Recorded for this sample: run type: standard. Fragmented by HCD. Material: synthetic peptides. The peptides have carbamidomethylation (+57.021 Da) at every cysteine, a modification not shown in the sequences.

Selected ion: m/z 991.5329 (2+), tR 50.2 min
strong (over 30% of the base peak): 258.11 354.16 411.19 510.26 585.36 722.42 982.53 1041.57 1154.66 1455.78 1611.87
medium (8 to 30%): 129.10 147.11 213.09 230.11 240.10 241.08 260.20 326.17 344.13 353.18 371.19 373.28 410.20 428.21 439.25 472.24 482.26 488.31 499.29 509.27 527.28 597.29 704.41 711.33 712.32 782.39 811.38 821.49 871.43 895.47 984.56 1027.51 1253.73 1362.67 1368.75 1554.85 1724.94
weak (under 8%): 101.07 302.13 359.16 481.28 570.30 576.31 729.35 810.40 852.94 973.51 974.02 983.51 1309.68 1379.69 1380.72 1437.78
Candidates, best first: {"QELGVSDVLGYVHPDLLK": 0.99}
Elemental formula: C90H144N22O28 | Mass error: -0.4 ppm | Intensity explained: 86% | Bond coverage: 16 of 17 | Neutral mass: 1981.051 Da
Assignments: [(101.07, "a1"), (129.10, "y1-18"), (147.11, "y1"), (213.09, "int PD"), (230.11, "a2"), (240.10, "b2-18"), (241.08, "b2-17"), (258.11, "b2"), (260.20, "y2"), (302.13, "int VSD"), (326.17, "int PDL"), (353.18, "b3-18"), (354.16, "b3-17"), (359.16, "int GVSD"), (371.19, "b3"), (373.28, "y3"), (410.20, "b4-18"), (411.19, "b4-17"), (428.21, "b4"), (439.25, "int PDLL"), (488.31, "y4"), (499.29, "a5"), (509.27, "b5-18"), (510.26, "b5-17"), (527.28, "b5"), (585.36, "y5"), (597.29, "b6-17"), (704.41, "y6-18"), (711.33, "b7-18"), (712.32, "b7-17"), (722.42, "y6"), (729.35, "b7"), (810.40, "b8-18"), (811.38, "b8-17"), (821.49, "y7"), (852.94, "b16-18(2+)"), (982.53, "precursor-18(2+)"), (984.56, "y8"), (1041.57, "y9"), (1154.66, "y10"), (1253.73, "y11"), (1368.75, "y12"), (1379.69, "b13-18"), (1437.78, "y13-18"), (1455.78, "y13"), (1554.85, "y14"), (1611.87, "y15"), (1724.94, "y16")]